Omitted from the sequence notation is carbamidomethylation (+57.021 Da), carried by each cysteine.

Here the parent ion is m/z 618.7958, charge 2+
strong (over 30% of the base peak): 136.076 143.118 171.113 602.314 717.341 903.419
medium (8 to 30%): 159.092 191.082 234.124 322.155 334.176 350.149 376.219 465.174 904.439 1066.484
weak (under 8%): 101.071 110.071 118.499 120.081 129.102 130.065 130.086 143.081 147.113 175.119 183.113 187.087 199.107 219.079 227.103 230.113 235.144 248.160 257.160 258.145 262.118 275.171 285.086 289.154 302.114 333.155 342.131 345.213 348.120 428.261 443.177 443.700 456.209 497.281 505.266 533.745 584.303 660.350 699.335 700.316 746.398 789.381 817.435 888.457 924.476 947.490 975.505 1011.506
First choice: AVYWDPETQK [high]
Modifications: none; Intensity explained: 81%; Backbone bonds with an ion: 8 of 9; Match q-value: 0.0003; Measured neutral mass: 1235.577 Da
Annotation: Imm-Q at 101.07, y1-H2O+ at 129.10, y1-NH3+ at 130.09, Imm-Y at 136.08, a2+ at 143.12, y1+ at 147.11, Imm-W at 159.09, b2+ at 171.11, int. PE-CO at 199.11, int. PE at 227.10, int. TQ at 230.11, y2-H2O+ at 257.16, y2-NH3+ at 258.15, y2+ at 275.17, int. WD at 302.11, int. YW-CO at 322.16, b3+ at 334.18, int. DPE at 342.13, int. YW at 350.15, y3+ at 376.22, int. DPET at 443.18, y7-NH3++ at 443.70, int. PETQ at 456.21, int. YWD at 465.17, y4+ at 505.27, y8++ at 533.75, y5-H2O+ at 584.30, y5+ at 602.31, y6-H2O+ at 699.34, y6-NH3+ at 700.32, y6+ at 717.34, y7+ at 903.42, y8+ at 1066.48

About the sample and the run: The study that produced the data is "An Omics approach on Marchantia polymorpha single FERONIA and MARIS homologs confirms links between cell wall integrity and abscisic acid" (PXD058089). Sampled organism(s): Marchantia polymorpha. Conditions of this sample: run type: fraction series; material: thallus with rhizoids; pooled conditions: Tak-1, Tak-2, Mpfer-1, Mpmri-1; extract: strong cation exchange fractionation; fraction: SCX fraction 5. Enzyme used for proteolysis: trypsin. The mass spectrometer used was Q Exactive Plus, with HCD as the fragmentation method.